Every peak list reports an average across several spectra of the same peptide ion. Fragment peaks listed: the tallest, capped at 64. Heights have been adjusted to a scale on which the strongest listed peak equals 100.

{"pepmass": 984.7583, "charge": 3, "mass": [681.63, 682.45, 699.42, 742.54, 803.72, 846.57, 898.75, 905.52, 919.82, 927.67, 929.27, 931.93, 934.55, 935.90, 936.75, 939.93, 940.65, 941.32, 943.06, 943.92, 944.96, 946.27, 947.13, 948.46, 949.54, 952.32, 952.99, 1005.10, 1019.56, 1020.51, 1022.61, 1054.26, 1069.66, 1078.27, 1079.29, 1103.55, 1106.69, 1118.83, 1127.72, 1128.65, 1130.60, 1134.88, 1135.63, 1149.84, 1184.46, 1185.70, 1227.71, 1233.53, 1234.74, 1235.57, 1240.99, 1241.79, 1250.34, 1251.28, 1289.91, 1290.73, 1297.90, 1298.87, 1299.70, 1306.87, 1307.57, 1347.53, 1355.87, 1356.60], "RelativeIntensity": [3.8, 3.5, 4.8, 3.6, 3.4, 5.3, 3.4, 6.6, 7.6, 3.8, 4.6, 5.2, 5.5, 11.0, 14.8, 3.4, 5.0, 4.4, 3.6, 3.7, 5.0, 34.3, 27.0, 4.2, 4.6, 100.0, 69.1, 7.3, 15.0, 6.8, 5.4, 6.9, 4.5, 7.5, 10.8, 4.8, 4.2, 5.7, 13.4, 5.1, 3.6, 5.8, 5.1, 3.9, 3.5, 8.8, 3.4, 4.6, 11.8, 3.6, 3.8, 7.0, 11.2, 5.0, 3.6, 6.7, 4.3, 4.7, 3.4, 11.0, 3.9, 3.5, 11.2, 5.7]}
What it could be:
- NKIETIFSMS(+79.97)DDEETINYENTHNK: 0.55
- NKIETIFS(+79.97)MSDDEETINYENTHNK: 0.40
Matched peaks, assuming the first: 699.42 -> b6, 846.57 -> b7, 935.90 -> y15-H2O^2+, 952.32 -> precursor-H3PO4^3+, 1019.56 -> y8, 1020.51 -> y8 isotope, 1127.72 -> y18^2+, 1185.70 -> y20-H3PO4^2+, 1233.53 -> y10, 1234.74 -> y20^2+, 1250.34 -> y21-H3PO4^2+, 1306.87 -> y22-H3PO4^2+, 1355.87 -> y22^2+

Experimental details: The biological material was derived from Plasmodium falciparum. Dissociation method: CID. MS2 resolution: low (0.5 m/z tolerance).